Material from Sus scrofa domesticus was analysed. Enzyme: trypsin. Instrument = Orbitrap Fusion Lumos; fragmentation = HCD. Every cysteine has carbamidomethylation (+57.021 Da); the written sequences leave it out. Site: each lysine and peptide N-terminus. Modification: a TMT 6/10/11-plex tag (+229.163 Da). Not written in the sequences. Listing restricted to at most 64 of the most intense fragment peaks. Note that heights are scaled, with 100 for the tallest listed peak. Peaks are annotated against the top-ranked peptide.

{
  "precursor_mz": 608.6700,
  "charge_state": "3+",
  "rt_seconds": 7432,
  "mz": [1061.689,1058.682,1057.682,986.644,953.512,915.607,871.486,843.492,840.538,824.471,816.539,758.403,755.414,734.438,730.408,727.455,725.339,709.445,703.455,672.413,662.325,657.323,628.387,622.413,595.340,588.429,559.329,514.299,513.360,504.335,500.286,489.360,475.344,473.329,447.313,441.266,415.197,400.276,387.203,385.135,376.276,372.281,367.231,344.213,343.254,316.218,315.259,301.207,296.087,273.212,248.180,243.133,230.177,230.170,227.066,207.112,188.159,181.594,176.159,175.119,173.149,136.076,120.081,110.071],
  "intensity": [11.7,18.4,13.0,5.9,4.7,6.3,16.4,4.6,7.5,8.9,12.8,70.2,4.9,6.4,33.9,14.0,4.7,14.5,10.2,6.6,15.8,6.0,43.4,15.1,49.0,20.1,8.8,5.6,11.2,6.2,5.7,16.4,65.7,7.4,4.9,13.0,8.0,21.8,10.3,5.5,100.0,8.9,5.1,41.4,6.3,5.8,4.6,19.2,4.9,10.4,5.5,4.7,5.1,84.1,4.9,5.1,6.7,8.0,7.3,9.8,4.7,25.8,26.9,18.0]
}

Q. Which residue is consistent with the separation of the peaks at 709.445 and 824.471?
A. For a gap of 115.026, the match is aspartate (D), with residue mass 115.027.

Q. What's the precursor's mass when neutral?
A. It is 1822.988 Da, since (m/z − 1.00728) × 3 gives that value.

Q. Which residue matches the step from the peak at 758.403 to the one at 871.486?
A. The interval measures 113.083 and matches leucine or isoleucine (L/I), residue mass 113.084.

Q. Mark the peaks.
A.
| m/z | ion |
|---|---|
| 376.28 | y1 +K |
| 475.34 | y2 +V |
| 622.41 | y3 +F |
| 709.45 | y4 +S |
| 824.47 | y5 +D |
| 953.51 | y6 +E |
| 344.21 | b1 +N |
| 441.27 | b2 +P |
| 595.34 | b4 +PG |
| 758.40 | b5 +Y |
| 871.49 | b6 +L |
| 316.22 | a1 |
| 730.41 | a5 |
| 843.49 | a6 |
| 243.13 | internal LE |
| 415.20 | internal PPGY |
| 657.32 | internal PPGYLE |
| 120.08 | imm(F) |
| 136.08 | imm(Y) |
| 230.17 | cleaved tag |

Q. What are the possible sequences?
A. NPPGYLEDSFVK, almost certain

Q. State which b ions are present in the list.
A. b1, b2, b4, b5 and b6.

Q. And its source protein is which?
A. Nuclear factor 1 (NFIB, A0A4X1WAI0), residues 203 to 214 (shared; other genes: 1).

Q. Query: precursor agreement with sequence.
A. Since the calculated m/z is 608.6696, the error works out to +0.6 ppm.